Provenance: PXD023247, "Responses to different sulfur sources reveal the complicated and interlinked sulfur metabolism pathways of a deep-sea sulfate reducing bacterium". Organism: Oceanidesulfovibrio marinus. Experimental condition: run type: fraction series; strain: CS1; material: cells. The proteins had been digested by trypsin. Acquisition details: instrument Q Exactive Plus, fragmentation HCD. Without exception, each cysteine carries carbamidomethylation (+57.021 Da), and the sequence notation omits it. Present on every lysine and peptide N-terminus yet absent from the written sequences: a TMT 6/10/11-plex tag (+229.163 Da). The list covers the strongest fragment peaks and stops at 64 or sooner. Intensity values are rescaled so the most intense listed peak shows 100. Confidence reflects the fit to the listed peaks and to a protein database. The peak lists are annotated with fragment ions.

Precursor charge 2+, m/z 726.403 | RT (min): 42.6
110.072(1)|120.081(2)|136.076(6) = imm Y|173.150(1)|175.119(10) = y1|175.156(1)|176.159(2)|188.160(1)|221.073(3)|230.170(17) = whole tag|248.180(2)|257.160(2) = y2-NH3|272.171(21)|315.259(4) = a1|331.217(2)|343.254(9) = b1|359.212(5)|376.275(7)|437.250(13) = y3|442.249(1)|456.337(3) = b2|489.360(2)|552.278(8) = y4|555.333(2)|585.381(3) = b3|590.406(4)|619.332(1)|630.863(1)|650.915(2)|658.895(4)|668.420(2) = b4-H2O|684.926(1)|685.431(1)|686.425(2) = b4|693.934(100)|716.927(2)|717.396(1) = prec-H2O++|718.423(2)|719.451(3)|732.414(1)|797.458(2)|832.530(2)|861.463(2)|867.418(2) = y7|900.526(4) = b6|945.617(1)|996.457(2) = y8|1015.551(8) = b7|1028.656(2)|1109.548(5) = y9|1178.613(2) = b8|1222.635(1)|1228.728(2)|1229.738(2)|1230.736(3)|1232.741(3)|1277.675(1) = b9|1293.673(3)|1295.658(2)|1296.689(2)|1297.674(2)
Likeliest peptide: IIETVDDYVR
Conf.: near certain
Modifications: only the fixed ones; Chemical formula: C62[13C]4H107N14[15N]O21; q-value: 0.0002; Species: Oceanidesulfovibrio marinus; Precursor neutral mass: 1450.791 Da